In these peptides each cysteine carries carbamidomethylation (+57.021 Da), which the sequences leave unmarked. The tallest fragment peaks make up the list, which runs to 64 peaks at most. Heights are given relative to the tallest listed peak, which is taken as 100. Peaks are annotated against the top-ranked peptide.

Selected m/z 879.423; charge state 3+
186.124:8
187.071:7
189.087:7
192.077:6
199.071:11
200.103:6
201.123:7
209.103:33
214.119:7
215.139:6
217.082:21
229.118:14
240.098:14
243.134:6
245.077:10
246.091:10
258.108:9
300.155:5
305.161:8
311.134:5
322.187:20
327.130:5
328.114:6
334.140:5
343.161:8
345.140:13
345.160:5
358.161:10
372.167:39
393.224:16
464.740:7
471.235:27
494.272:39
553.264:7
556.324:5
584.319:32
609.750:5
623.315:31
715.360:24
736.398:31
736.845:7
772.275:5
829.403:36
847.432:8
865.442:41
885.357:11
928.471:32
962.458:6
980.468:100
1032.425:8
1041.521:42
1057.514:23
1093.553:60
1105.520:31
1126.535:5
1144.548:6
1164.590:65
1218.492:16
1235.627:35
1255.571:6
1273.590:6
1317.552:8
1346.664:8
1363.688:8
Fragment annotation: 322.187 (y2), 393.224 (y3), 494.272 (y4), 623.315 (y5), 736.398 (y6), 865.442 (y7), 980.468 (y8), 1093.553 (y9), 1164.590 (y10), 1235.627 (y11), 1363.688 (y12), 209.103 (b2), 372.167 (b3), 471.235 (b4), 584.319 (b5), 715.360 (b6), 829.403 (b7), 928.471 (b8), 464.740 (b8++), 1057.514 (b9), 1144.548 (b10), 1273.590 (b11), 736.845 (b13++), 305.161 (y2-NH3), 847.432 (y7-H2O), 962.458 (y8-H2O), 1346.664 (y12-NH3), 1126.535 (b10-H2O), 1255.571 (b11-H2O), 556.324 (a5), 186.124 (int. NV-CO), 189.087 (int. ES-CO), 199.071 (int. ES-H2O), 200.103 (int. QA), 201.123 (int. VE-CO), 214.119 (int. NV), 215.139 (int. EL-CO), 217.082 (int. ES), 229.118 (int. VE), 240.098 (int. EQ-H2O), 243.134 (int. EL), 245.077 (int. DE), 246.091 (int. MN), 258.108 (int. EQ), 300.155 (int. AID), 327.130 (int. SEQ-H2O), 343.161 (int. NVE), 345.140 (int. SEQ), 345.160 (int. MNV), 358.161 (int. IDE)
Proposed sequence: AHYVLMNVESEQAAIDELETAFR
ID confidence: 90%
Modified residues: none
Molecular formula: C115H178N30O39S
Calculated monoisotopic mass: 2635.2588 Da
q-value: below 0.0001
From protein: Small ribosomal subunit protein bS6 (rpsF, B6EMP6)
Species: Aliivibrio salmonicida
Order not shown by the fragments: A1-H2, F22-R23

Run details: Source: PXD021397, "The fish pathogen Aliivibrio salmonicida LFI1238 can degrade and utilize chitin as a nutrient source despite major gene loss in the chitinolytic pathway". The sample originates from Aliivibrio salmonicida LFI1238. The sample: strain: LFI1238; medium: minimal medium with 1% beta-chitin as sole carbon source; time: mid-exponential phase. The enzyme used for digestion was trypsin. Acquisition: HCD on Q Exactive.